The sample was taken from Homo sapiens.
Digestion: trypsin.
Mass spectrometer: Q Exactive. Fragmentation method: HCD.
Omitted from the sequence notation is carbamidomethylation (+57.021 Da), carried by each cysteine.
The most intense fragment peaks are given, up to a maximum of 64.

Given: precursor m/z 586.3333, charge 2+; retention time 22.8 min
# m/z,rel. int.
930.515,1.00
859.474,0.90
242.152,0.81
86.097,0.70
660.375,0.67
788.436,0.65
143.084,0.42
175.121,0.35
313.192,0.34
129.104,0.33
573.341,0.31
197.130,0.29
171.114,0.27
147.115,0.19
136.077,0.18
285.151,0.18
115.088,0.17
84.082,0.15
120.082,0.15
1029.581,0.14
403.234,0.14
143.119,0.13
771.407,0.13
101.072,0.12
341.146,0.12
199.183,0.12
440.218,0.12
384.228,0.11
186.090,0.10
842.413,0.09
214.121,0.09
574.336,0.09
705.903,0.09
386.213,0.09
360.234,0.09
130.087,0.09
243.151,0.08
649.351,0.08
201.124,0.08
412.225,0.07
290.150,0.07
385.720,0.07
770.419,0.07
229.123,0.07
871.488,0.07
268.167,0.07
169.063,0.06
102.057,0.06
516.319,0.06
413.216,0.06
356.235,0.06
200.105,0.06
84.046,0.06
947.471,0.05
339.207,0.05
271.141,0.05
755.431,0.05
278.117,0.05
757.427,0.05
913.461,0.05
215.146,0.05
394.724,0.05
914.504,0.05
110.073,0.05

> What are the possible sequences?
#1 AAVAAQSGILDR (confidence 0.99)

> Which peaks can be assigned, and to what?
imm(Q-NH3) at 84.046; imm(L/I) at 86.097; imm(Q) at 101.072; a2+ at 115.088; b2+ at 143.084; AV-CO internal at 143.119; AV internal at 171.114; y1+ at 175.121; AQ internal at 200.105; LD-CO internal at 201.124; LD internal at 229.123; b3+ at 242.152; AAQ internal at 271.141; y2+ at 290.150; b4+ at 313.192; a5+ at 356.235; b5+ at 384.228; y7-H2O++ at 385.720; y3-NH3+ at 386.213; y7++ at 394.724; y3+ at 403.234; y4+ at 516.319; y5+ at 573.341; y6+ at 660.375; y7-H2O+ at 770.419; y7-NH3+ at 771.407; y7+ at 788.436; y8+ at 859.474; y9+ at 930.515; y10+ at 1029.581

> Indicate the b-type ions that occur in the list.
b2, b3, b4 and b5.